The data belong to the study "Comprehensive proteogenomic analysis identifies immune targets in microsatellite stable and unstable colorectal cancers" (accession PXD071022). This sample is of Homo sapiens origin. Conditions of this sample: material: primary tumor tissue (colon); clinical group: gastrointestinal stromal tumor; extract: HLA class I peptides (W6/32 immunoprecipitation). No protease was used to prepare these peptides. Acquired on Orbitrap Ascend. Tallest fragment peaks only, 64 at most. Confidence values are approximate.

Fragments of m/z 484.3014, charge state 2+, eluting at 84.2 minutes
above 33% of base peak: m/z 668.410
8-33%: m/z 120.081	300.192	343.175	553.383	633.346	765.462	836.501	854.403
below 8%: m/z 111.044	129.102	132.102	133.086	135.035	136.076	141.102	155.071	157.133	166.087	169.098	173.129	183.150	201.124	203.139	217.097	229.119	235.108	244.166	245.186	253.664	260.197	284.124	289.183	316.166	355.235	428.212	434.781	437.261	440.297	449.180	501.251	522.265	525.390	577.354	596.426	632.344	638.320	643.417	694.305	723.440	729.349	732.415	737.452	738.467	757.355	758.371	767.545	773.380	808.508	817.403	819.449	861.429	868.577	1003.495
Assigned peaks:
y1: 132.102
int(PA-CO): 141.102
int(PA): 169.098
int(LD-CO): 201.124
y2: 203.139
int(LD): 229.119
int(DPA): 284.124
y3: 300.192
b4: 440.297
a5: 525.390
b5: 553.383
b6: 668.410
b7: 765.462
a8: 808.508
b8: 836.501
Suggested sequence: RLAVLDPAL
P(correct): 98%
Molecular formula: C44H78N12O12 | Calculated monoisotopic mass: 966.5862 Da | Mass error: +2.1 ppm | Share of listed intensity explained: 49% | Bond coverage: 5 of 8 | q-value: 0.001 | Source protein: Zinc finger SWIM domain-containing protein 8 (ZSWIM8, A7E2V4) | Position in protein: 428-436 | Neutral mass: 966.588 Da | Residues whose order the peaks leave open: R1-V4